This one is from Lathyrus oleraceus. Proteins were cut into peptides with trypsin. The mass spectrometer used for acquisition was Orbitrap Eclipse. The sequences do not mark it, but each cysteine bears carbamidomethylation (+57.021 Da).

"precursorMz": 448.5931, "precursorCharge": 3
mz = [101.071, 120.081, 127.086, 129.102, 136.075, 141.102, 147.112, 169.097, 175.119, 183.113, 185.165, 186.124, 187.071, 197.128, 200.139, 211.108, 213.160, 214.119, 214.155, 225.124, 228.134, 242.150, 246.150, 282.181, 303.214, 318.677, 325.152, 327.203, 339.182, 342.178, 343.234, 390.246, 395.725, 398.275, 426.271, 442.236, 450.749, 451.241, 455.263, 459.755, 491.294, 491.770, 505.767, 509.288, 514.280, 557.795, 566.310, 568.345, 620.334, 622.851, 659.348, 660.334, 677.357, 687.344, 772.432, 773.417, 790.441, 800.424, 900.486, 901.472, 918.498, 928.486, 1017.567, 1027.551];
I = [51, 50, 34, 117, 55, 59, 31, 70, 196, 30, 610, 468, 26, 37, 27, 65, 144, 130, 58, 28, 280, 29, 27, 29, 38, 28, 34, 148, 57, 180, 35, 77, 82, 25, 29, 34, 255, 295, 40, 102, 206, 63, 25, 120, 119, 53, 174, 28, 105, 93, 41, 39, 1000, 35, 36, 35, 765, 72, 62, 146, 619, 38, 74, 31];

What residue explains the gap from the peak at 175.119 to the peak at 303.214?
The distance between the peaks is 128.095, which fits the residue mass of lysine (K), 128.095.

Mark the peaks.
immonium Q (101.071) | y1 (175.119) | a2 (185.165) | int. NV-CO (186.124) | int. GE (187.071) | int. LN-CO (200.139) | b2 (213.160) | int. NV (214.119) | int. QL-CO (214.155) | int. LN (228.134) | int. QL (242.150) | y4^2+ (246.150) | y2 (303.214) | b3 (327.203) | y6^2+ (339.182) | int. NVQ (342.178) | y3 (390.246) | y7^2+ (395.725) | a4 (398.275) | b4 (426.271) | y8-H2O^2+ (450.749) | y8-NH3^2+ (451.241) | int. LNVQ (455.263) | y8^2+ (459.755) | y4 (491.294) | y9^2+ (509.288) | y10-NH3^2+ (557.795) | y10^2+ (566.310) | y5 (620.334) | y11^2+ (622.851) | y6-H2O (659.348) | y6-NH3 (660.334) | y6 (677.357) | y7-H2O (772.432) | y7-NH3 (773.417) | y7 (790.441) | y8-H2O (900.486) | y8-NH3 (901.472) | y8 (918.498) | y9 (1017.567)

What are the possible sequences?
VLNVQLGETSKR [99%]

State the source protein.
Protein RETICULATA-RELATED 1, chloroplastic (KIW84_056920, A0A9D5ALS9, Pisum sativum), residues 432 to 443.

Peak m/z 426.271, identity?
That's b4 at m/z 426.271, in other words the first 4 residues (VLNV), charge 1+.